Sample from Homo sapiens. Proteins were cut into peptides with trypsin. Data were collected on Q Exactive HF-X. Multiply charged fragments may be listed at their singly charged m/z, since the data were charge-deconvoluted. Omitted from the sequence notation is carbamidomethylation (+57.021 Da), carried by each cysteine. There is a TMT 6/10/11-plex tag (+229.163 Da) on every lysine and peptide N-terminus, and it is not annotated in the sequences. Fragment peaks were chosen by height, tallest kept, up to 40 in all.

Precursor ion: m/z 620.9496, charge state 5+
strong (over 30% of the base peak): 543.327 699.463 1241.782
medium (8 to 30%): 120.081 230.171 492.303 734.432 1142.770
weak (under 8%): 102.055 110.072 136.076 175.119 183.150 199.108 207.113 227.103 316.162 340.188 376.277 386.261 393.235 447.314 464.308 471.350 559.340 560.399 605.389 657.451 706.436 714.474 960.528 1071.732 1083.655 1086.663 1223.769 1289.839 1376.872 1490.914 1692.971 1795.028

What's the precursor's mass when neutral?
(m/z − 1.00728) × 5 = 3099.712 Da.

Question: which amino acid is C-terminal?
K, lysine.

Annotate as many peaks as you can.
b4 734.43
whole tag 230.17
immonium F 120.08
y7 1142.77
b2 492.30
y2 447.31
b3 605.39
y6 1071.73
y1 376.28
y8 1289.84
b1 393.24
b6 960.53
y5 714.47
y4 657.45
y9 1376.87
immonium Y 136.08
immonium E 102.06
y3 560.40
y10 1490.91
a4 706.44
a2 464.31
y12 1692.97
internal-LEP 340.19

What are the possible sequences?
YVLEPEISFTSDNSFAKGPIAK
Confidence: 99%

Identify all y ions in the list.
y1, y2, y3, y4, y5, y6, y7, y8, y9, y10 and y12.